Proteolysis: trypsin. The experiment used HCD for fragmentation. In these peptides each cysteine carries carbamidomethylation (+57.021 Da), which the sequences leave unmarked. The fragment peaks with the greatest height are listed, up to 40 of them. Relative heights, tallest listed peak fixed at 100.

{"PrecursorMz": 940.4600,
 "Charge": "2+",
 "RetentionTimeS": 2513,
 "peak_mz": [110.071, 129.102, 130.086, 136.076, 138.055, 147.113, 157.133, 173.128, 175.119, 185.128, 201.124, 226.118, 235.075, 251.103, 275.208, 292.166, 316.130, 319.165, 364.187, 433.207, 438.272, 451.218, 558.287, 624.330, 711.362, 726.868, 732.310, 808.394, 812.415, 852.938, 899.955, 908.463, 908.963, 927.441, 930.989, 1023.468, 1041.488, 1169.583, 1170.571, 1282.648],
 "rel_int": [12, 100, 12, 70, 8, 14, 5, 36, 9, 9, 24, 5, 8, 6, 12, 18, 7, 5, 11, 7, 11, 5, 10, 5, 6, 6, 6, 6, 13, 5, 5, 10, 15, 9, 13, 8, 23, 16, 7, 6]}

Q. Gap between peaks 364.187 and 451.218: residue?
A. The gap equals 87.031 and corresponds to serine (S), which has a residue mass of 87.032.

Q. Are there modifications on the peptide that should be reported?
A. Yes. Mods: oxidation on M5.

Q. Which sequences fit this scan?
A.
  SLYSM(ox)IKNDTSGEYKK	near certain

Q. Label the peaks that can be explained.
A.
* 147.113 = y1
* 275.208 = y2
* 438.272 = y3
* 624.330 = y5
* 711.362 = y6
* 812.415 = y7
* 927.441 = y8
* 1041.488 = y9
* 1169.583 = y10
* 201.124 = b2
* 364.187 = b3
* 451.218 = b4
* 129.102 = y1-H2O
* 130.086 = y1-NH3
* 1023.468 = y9-H2O
* 433.207 = b4-H2O
* 173.128 = a2
* 908.463 = precursor-CH4SO²⁺
* 235.075 = internal SM(ox)
* 251.103 = internal YS
* 292.166 = internal YK
* 136.076 = immonium Y
* 908.963 = precursor-CH4SO²⁺ 13C